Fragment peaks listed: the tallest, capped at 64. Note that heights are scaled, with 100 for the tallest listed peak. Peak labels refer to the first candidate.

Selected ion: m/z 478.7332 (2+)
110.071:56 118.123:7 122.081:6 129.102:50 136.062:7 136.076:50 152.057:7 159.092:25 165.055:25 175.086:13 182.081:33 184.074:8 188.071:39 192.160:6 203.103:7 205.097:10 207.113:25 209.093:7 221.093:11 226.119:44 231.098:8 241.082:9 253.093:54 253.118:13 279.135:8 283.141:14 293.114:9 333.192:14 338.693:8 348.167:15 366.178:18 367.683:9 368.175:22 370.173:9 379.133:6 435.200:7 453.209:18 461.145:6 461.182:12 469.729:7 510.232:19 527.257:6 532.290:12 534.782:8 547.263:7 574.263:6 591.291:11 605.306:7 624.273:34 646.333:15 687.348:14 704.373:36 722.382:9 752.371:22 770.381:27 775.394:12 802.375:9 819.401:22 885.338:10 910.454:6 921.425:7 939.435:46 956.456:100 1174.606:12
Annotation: 205.097 = y1 +W | 333.192 = y2 +K | 591.291 = y5 +SGN | 704.373 = y6 +I | 819.401 = y7 +D | 253.093 = b2 +HD | 366.178 = b3 +I | 453.209 = b4 +S | 510.232 = b5 +G | 624.273 = b6 +N | 752.371 = b7 +K | 574.263 = y5-NH3 | 687.348 = y6-NH3 | 802.375 = y7-NH3 | 348.167 = b3-H2O | 435.200 = b4-H2O | 367.683 = b7-H2O++ | 368.175 = b7-NH3++ | 469.729 = parent-H2O++ | 956.456 = parent | 110.071 = immonium H | 159.092 = immonium W
Likeliest peptide: HDISGNKW (prob. 0.99)
Calculated mass: 955.4512 Da
Mass error: +0.7 ppm
Share of listed intensity explained: 46%
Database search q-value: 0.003
Taxon: Homo sapiens

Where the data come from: Origin (species): Homo sapiens. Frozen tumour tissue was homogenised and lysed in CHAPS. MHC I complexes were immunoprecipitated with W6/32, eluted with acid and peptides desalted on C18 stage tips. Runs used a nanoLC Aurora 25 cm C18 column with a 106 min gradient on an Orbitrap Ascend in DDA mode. Experimental condition: material: primary tumor tissue (sigmoid colon); clinical group: colon adenocarcinoma; extract: HLA class I peptides (W6/32 immunoprecipitation). Was there a digestion step? No, the peptides were measured without protease treatment. The mass spectrometer was Orbitrap Ascend.